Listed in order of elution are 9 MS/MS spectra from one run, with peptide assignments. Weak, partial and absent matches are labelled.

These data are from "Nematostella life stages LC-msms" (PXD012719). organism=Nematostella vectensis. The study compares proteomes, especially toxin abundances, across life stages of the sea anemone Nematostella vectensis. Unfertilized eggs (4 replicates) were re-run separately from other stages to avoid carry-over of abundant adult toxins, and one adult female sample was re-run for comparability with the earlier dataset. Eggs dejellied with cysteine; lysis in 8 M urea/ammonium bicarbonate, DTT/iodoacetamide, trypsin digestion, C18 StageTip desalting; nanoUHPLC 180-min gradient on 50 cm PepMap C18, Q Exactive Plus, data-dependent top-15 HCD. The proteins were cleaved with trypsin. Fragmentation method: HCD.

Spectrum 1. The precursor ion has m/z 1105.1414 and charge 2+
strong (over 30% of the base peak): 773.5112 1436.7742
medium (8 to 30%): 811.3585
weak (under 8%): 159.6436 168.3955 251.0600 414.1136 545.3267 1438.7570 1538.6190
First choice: no peptide assigned

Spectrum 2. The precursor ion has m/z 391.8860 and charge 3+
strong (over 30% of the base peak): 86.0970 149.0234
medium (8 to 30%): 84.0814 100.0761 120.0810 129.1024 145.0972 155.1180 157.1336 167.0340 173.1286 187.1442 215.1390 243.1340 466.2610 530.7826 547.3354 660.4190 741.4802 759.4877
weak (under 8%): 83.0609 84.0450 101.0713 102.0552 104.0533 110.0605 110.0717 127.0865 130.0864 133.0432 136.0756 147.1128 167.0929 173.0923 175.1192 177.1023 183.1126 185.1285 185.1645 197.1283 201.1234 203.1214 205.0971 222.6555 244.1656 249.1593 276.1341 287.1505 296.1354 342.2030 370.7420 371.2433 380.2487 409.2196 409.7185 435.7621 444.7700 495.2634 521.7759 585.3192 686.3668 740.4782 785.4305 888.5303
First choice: unidentified

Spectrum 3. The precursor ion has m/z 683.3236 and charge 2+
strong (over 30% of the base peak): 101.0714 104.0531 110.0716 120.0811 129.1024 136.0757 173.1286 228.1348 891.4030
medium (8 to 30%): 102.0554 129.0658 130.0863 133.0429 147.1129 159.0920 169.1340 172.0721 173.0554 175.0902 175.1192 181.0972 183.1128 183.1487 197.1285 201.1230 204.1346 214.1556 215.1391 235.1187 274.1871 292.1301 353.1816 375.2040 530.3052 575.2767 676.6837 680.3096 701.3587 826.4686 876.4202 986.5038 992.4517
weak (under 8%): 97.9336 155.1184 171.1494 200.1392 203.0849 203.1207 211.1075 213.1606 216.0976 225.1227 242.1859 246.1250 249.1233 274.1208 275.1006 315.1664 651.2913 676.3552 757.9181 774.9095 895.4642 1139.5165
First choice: not identified

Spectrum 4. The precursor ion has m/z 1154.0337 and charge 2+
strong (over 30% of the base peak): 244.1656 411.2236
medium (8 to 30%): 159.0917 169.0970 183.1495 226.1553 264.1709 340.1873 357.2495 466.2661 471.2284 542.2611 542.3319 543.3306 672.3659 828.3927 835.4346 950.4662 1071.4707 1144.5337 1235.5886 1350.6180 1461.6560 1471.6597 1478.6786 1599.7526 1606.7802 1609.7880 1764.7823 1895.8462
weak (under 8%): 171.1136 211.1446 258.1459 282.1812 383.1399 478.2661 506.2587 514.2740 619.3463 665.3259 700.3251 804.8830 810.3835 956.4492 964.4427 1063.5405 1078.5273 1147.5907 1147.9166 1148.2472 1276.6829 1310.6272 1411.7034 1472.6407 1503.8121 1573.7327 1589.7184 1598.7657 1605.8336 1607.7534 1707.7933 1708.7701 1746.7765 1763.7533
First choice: unknown

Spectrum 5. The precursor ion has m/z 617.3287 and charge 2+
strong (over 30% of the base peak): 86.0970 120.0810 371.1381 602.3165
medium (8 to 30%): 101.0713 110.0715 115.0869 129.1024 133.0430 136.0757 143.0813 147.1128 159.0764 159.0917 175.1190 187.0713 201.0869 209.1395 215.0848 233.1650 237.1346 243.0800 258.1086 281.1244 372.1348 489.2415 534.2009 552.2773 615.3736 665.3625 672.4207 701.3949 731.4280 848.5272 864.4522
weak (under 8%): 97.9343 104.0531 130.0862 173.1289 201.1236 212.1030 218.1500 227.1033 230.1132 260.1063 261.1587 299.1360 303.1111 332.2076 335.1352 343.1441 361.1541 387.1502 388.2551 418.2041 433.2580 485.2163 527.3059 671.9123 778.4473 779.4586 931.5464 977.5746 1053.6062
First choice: unknown

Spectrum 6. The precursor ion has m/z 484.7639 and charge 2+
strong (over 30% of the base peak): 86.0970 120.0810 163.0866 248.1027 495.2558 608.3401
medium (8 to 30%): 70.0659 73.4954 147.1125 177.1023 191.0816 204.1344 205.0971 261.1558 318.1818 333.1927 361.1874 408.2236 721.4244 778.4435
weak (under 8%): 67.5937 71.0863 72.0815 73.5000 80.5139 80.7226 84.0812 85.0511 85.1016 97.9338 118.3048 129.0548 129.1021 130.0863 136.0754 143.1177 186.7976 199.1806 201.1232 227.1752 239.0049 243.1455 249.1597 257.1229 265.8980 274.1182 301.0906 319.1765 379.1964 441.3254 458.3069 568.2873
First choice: no peptide assigned

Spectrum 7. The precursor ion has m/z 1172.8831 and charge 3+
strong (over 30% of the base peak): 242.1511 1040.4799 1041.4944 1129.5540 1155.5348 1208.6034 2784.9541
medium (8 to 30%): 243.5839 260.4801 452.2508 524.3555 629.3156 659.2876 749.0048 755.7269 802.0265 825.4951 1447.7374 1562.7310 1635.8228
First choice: not identified

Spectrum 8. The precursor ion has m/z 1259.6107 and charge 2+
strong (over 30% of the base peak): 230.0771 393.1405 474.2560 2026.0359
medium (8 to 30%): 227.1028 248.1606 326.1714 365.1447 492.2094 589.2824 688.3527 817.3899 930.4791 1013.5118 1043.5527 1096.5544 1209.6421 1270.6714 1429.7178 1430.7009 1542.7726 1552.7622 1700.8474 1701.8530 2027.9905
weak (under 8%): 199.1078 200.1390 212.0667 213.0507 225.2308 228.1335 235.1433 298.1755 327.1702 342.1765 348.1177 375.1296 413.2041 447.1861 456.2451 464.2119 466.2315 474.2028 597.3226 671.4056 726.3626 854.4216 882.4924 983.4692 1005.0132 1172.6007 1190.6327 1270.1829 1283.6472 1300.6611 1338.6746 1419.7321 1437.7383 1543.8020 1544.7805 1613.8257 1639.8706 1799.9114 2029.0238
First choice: no reliable match

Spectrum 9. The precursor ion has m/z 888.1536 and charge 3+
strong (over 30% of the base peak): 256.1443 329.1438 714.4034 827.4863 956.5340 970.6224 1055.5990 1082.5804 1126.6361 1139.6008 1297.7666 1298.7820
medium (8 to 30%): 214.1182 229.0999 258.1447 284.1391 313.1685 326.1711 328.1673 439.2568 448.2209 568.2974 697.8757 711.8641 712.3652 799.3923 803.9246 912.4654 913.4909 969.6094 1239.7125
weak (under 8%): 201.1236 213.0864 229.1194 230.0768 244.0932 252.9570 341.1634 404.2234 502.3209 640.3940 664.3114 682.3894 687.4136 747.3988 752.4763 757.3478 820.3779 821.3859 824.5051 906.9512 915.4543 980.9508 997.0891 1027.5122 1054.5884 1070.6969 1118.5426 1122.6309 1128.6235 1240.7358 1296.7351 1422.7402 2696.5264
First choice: no confident match